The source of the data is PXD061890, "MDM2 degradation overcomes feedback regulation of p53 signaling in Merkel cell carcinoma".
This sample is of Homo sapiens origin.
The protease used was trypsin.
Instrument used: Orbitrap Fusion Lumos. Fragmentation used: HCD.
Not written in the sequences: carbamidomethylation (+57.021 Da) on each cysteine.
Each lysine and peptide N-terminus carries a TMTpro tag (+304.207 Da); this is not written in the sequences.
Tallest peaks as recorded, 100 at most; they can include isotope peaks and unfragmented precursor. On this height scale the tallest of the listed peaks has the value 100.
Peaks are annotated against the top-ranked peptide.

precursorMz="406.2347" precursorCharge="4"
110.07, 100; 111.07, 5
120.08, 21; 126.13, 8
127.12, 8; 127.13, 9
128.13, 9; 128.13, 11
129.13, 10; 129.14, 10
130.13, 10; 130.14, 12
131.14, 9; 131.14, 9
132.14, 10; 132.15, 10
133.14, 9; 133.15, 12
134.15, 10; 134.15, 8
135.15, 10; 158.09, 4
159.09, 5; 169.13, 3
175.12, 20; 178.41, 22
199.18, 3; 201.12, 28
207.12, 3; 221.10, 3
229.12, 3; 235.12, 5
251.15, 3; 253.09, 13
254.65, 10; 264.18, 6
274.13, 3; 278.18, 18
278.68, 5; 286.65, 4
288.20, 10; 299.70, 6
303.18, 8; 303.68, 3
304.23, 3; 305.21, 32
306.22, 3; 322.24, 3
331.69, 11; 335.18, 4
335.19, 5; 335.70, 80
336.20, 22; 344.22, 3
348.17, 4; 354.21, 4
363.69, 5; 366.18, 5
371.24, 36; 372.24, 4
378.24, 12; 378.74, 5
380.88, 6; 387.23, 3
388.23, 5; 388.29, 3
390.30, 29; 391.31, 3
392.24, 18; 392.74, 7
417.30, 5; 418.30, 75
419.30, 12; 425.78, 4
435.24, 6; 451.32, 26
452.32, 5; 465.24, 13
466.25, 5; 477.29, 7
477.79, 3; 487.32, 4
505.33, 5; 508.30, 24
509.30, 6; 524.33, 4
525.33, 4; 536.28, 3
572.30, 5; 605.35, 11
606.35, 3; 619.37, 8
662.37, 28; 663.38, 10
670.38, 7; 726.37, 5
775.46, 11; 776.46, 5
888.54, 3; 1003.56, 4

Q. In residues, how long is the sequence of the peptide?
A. Its length is 11 residues.

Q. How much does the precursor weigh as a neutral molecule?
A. Neutral mass = 4 × (m/z − 1.00728) = 1620.910 Da.

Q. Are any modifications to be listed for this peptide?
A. Yes. Modification entry: oxidation on M9.

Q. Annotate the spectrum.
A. 175.12 [y1 +R] | 288.20 [y2 +L] | 435.24 [y3 +M(+15.99)] | 572.30 [y4 +H] | 286.65 [y4++] | 335.18 [y5++ +P] | 726.37 [y6 +G] | 363.69 [y6++] | 418.30 [b1 +L] | 278.18 [b2++ +H] | 670.38 [b3 +D] | 335.70 [b3++] | 392.24 [b4++ +L] | 477.29 [b6++ +LG] | 158.09 [y1-NH3] | 371.24 [y3-CH4SO] | 508.30 [y4-CH4SO] | 254.65 [y4-CH4SO++] | 605.35 [y5-CH4SO] | 303.18 [y5-CH4SO++] | 662.37 [y6-CH4SO] | 331.69 [y6-CH4SO++] | 775.46 [y7-CH4SO] | 888.54 [y8-CH4SO] | 1003.56 [y9-CH4SO] | 390.30 [a1] | 201.12 [internal-DL-CO] | 207.12 [internal-PH-CO] | 229.12 [internal-DL] | 235.12 [internal-PH] | 253.09 [internal-HD] | 366.18 [internal-HDL] | 110.07 [imm H] | 305.21 [cleaved tag] | 126.13 [reporter ion] | 127.12 [reporter ion] | 127.13 [reporter ion] | 128.13 [reporter ion] | 128.13 [reporter ion] | 129.13 [reporter ion] | 129.14 [reporter ion] | 130.13 [reporter ion] | 130.14 [reporter ion] | 131.14 [reporter ion] | 131.14 [reporter ion] | 132.14 [reporter ion] | 132.15 [reporter ion] | 133.14 [reporter ion] | 133.15 [reporter ion] | 134.15 [reporter ion] | 134.15 [reporter ion] | 135.15 [reporter ion] | 111.07 [imm H 13C] | 278.68 [b2++ 13C] | 303.68 [y5-CH4SO++ 13C] | 306.22 [cleaved tag 13C] | 336.20 [b3++ 13C] | 372.24 [y3-CH4SO 13C] | 391.31 [a1 13C] | 392.74 [b4++ 13C] | 419.30 [b1 13C] | 477.79 [b6++ 13C] | 509.30 [y4-CH4SO 13C] | 606.35 [y5-CH4SO 13C] | 663.38 [y6-CH4SO 13C] | 776.46 [y7-CH4SO 13C]

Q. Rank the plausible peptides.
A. LHDLLGPHM(+15.99)LR
Chance of being right: 0.99
Alternative assignments: nothing close

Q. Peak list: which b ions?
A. b1, b2, b3, b4 and b6.